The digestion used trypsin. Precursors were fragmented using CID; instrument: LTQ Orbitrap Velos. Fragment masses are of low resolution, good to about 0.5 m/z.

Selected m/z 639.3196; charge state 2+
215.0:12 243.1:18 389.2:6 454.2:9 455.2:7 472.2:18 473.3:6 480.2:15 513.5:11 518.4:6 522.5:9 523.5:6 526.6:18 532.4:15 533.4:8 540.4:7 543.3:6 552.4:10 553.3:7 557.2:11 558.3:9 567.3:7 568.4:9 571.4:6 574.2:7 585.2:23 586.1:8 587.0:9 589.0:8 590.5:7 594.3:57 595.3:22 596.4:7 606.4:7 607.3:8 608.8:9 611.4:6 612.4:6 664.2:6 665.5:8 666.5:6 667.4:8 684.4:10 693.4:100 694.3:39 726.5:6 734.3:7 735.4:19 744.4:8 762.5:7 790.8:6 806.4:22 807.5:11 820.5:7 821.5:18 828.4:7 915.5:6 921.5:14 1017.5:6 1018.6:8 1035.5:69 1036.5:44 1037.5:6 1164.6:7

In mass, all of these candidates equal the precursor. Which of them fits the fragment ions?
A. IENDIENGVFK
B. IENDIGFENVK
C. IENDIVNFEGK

Option C.

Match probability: 0.99
Peak annotations: 215.0 is a2; 243.1 is b2; 454.2 is b4-H2O; 472.2 is b4; 473.3 is b4 13C; 480.2 is y4; 518.4 is y9²⁺; 567.3 is b5-H2O; 585.2 is b5; 586.1 is b5 13C; 594.3 is y5; 595.3 is y5 13C; 667.4 is b6-NH3; 684.4 is b6; 693.4 is y6; 694.3 is y6 13C; 806.4 is y7; 807.5 is y7 13C; 921.5 is y8; 1017.5 is y9-H2O; 1035.5 is y9; 1036.5 is y9 13C; 1164.6 is y10